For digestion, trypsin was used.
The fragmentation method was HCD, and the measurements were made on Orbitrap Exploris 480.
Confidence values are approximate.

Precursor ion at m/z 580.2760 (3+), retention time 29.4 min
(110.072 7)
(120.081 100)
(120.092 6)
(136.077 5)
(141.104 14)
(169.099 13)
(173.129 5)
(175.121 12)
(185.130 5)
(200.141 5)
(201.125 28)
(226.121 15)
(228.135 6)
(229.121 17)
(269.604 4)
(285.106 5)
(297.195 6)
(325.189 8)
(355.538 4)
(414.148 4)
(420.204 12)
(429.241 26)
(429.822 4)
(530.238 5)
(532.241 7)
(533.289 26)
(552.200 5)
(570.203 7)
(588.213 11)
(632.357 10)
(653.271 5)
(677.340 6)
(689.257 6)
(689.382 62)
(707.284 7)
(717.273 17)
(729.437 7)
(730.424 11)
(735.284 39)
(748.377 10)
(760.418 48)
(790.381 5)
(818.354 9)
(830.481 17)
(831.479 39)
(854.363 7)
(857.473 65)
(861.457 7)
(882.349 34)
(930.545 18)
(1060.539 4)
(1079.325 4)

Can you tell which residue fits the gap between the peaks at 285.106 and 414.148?
That is a gap of 129.042, so it matches glutamate (E) (residue mass 129.043).

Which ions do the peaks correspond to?
110.072 immonium H, 120.081 immonium F, 141.104 int. PA-CO, 169.099 int. PA, 175.121 y1, 226.121 int. PAG, 228.135 int. AGV, 285.106 b2, 325.189 int. PAGV, 414.148 b3, 420.204 y3, 429.241 y8(2+), 533.289 y4, 570.203 b5-H2O, 588.213 b5, 632.357 y5, 689.382 y6, 707.284 a6, 717.273 b6-H2O, 735.284 b6, 760.418 y7, 818.354 b7-CH4SO, 854.363 a7, 857.473 y8, 882.349 b7

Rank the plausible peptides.
* HM(+15.99)ESSFFPAGVIMNR, probability 99%